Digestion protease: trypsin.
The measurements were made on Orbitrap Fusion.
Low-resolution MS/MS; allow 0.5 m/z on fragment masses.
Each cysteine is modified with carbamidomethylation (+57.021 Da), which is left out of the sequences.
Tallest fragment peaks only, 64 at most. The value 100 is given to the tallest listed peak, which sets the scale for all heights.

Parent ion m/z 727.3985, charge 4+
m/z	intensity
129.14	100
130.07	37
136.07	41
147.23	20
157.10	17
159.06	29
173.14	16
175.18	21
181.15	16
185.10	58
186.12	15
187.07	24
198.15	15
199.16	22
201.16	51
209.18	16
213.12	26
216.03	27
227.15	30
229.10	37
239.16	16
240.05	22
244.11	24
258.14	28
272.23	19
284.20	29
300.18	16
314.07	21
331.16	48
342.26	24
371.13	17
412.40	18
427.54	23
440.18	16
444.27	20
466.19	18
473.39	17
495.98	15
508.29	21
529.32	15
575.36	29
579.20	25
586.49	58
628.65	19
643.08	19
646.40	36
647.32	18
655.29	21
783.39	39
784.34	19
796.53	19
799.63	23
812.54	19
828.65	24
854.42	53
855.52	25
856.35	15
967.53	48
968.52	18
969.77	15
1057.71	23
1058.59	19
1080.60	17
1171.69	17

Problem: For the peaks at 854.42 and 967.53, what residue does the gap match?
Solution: Measured gap 113.11 versus residue mass 113.08: a match to leucine or isoleucine (L/I).

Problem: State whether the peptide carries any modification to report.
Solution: No modifications to list.

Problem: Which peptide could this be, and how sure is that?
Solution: KSIEKLEDLDLVSQDLLIAHAGELEK, secure

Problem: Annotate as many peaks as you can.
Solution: {"129.14": "y1-H2O+", "586.49": "b10++ or b5+", "854.42": "y8+", "967.53": "y9+", "783.39": "y7+", "646.40": "y6+", "575.36": "y5+", "258.14": "y2-H2O+", "216.03": "b2+", "855.52": "y8+ 13C", "828.65": "b7+", "199.16": "b2-NH3+", "147.23": "y1+", "643.08": "b11++", "784.34": "y7+ 13C", "968.52": "y9+ 13C", "647.32": "y6+ 13C", "1171.69": "b10+", "1080.60": "y10+", "440.18": "b4-H2O+", "198.15": "b2-H2O+"}

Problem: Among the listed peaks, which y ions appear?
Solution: y1, y5, y6, y7, y8, y9 and y10.

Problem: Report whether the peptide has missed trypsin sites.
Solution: Uncut after K1 and K5; total 2.